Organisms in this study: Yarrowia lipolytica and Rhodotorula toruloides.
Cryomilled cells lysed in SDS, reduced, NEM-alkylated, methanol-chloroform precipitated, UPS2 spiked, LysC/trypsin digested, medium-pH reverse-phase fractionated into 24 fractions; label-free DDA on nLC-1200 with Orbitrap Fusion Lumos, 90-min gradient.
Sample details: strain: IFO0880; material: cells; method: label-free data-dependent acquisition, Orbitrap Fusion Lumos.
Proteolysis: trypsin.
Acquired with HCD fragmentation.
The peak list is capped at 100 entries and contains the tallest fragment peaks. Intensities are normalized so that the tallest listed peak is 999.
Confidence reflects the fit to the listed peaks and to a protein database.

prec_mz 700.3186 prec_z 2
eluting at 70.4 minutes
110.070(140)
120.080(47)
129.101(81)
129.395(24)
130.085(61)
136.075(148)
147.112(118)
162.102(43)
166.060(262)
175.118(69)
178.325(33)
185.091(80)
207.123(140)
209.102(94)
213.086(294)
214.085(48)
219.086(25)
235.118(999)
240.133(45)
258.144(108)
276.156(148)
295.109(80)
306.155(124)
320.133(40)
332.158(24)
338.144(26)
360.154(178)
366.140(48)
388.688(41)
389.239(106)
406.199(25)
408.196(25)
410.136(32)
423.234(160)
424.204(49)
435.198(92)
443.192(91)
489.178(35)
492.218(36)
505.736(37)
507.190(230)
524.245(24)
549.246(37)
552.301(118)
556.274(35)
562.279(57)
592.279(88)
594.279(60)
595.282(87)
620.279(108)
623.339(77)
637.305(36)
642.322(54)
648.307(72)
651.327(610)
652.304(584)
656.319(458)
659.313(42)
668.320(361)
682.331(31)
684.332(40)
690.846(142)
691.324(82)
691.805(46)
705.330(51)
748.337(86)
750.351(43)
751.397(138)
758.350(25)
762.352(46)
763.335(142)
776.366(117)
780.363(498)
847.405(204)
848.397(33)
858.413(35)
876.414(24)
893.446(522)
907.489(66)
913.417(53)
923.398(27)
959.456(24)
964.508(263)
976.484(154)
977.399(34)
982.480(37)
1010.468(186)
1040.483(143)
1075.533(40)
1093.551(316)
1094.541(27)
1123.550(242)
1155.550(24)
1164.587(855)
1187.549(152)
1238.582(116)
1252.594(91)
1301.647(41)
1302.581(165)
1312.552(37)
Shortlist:
1) PDFM[Oxidation]LQGGDFTR, 0.99
Molecular formula: C61H90N16O20S; Monoisotopic mass: 1398.6238 Da; Error: -0.8 ppm; Intensity explained: 40%; Backbone bonds with an ion: 9 of 11; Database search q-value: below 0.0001; Termini: one end was not made by the enzyme; Order not shown by the fragments: G8-D9, F10-T11
Ions assigned:
mz,ion
175.118,y1
423.234,y3
595.282,y5
652.304,y6
780.363,y7
893.446,y8
1040.483,y9
1187.549,y10
594.279,y10^2
1302.581,y11
213.086,b2
360.154,b3
507.190,b4
620.279,b5
748.337,b6
977.399,b9
762.352,y7-H2O
763.335,y7-NH3
876.414,y8-NH3
976.484,y9-CH4SO
1123.550,y10-CH4SO
562.279,y10-CH4SO^2
1238.582,y11-CH4SO
443.192,b4-CH4SO
489.178,b4-H2O
556.274,b5-CH4SO
684.332,b6-CH4SO
185.091,a2
332.158,a3
592.279,a5
668.320,p-CH4SO^2
691.805,p-NH3^2
408.196,int FM[Oxidation]L
410.136,int DFM[Oxidation]
120.080,imm F